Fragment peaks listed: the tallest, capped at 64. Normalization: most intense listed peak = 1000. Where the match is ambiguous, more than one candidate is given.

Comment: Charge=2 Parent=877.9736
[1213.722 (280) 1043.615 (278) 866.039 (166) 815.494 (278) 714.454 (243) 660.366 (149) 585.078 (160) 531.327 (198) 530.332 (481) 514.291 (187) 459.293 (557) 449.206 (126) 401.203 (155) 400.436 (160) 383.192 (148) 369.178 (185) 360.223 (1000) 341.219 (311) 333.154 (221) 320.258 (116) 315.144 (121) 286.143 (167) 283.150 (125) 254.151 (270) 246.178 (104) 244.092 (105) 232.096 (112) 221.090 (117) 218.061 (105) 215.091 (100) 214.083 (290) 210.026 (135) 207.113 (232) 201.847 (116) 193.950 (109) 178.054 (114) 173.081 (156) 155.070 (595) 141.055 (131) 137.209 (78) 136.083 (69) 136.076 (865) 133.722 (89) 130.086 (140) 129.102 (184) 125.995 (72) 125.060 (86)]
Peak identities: y2 (246.178); y4 (360.223); y5 (459.293); y6 (530.332); y8 (714.454); y9 (815.494); y11 (1043.615); y13 (1213.722); b3 (232.096); y1-H2O (129.102); y1-NH3 (130.086); b3-H2O (214.083); int(GLD) (286.143); int(IAVG) (341.219); int(DITA) (401.203); int(YGLD) (449.206); imm(Y) (136.076)
Rank 1: GSSFYGLDITAIAVGGVK
ID confidence: 0.99
Other possibilities: none in contention
Error: +4.3 ppm
Share of listed intensity explained: 55%
Bonds covered: 9 of 17
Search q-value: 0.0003
From protein: Peptidase A1 domain-containing protein (LOC100791245, K7MQS3)
Location: 335-352
Protein's organism: Glycine max
Residues the ladder does not order: G1-S3, F4-Y5, G6-L7, D8-I9, A11-I12, V17-K18

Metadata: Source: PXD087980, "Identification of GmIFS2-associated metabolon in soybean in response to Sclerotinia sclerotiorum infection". Species of origin: Glycine max. The study looks for proteins that associate with soybean isoflavone synthase 2 (GmIFS2) in stems infected with Sclerotinia sclerotiorum, to characterise the isoflavonoid metabolon linked to glyceollin biosynthesis. GmIFS2-YFP transgenic plants were pulled down with anti-GFP beads and compared with wild-type extracts spiked with recombinant YFP, with three biological replicates per group. Conditions of this sample: strain: Williams 82; material: stem; genotype: GmIFS2-YFP transgenic; treatment: Sclerotinia sclerotiorum infection; extract: anti-GFP co-immunoprecipitation. The peptides come from proteins digested with trypsin. Spectra from Q Exactive.